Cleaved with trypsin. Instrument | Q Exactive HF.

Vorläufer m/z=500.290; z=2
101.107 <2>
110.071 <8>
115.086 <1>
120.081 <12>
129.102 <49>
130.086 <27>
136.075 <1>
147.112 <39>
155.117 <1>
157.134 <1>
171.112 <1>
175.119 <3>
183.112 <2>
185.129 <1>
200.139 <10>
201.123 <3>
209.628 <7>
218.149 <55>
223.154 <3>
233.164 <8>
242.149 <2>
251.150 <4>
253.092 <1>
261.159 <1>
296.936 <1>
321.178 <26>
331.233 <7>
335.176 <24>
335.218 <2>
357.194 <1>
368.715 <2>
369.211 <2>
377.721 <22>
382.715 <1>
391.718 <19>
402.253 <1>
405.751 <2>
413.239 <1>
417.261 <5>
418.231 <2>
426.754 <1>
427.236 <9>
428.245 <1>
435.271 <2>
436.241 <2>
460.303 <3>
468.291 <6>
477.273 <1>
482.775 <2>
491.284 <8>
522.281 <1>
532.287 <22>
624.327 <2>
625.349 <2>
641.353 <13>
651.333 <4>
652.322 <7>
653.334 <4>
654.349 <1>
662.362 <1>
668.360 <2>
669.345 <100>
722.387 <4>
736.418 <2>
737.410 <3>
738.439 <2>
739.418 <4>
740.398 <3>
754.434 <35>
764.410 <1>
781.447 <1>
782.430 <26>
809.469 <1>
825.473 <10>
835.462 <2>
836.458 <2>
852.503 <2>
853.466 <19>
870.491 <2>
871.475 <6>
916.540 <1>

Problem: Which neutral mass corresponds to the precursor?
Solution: The calculation (m/z − 1.00728) × 2 returns 998.565 Da.

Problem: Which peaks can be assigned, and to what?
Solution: [(147.112, "y1 +K"), (218.149, "y2 +A"), (331.233, "y3 +I"), (468.291, "y4 +H"), (739.418, "y6 +RD"), (852.503, "y7 +I"), (426.754, "y7^2"), (261.159, "b2 +FI"), (417.261, "b3 +R"), (532.287, "b4 +D"), (669.345, "b5 +H"), (335.176, "b5^2"), (782.430, "b6 +I"), (391.718, "b6^2"), (853.466, "b7 +A"), (427.236, "b7^2"), (129.102, "y1-H2O"), (130.086, "y1-NH3"), (200.139, "y2-H2O"), (201.123, "y2-NH3"), (722.387, "y6-NH3"), (651.333, "b5-H2O"), (652.322, "b5-NH3"), (382.715, "b6-H2O^2"), (835.462, "b7-H2O"), (418.231, "b7-H2O^2"), (233.164, "a2"), (641.353, "a5"), (754.434, "a6"), (825.473, "a7"), (491.284, "parent-H2O^2"), (157.134, "int. IA-CO"), (185.129, "int. IA"), (223.154, "int. HI-CO"), (251.150, "int. HI"), (253.092, "int. DH"), (101.107, "immonium K"), (110.071, "immonium H"), (120.081, "immonium F")]

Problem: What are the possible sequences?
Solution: FIRDHIAK
Est. probability: 99%
Not ruled out: n/a

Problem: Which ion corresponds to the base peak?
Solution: Peak m/z 669.345 -> b5: the first 5 residues (FIRDH), charge 1+.

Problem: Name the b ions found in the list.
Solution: b2, b3, b4, b5, b6 and b7.

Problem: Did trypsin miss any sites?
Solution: Count: 1. Location: after R3.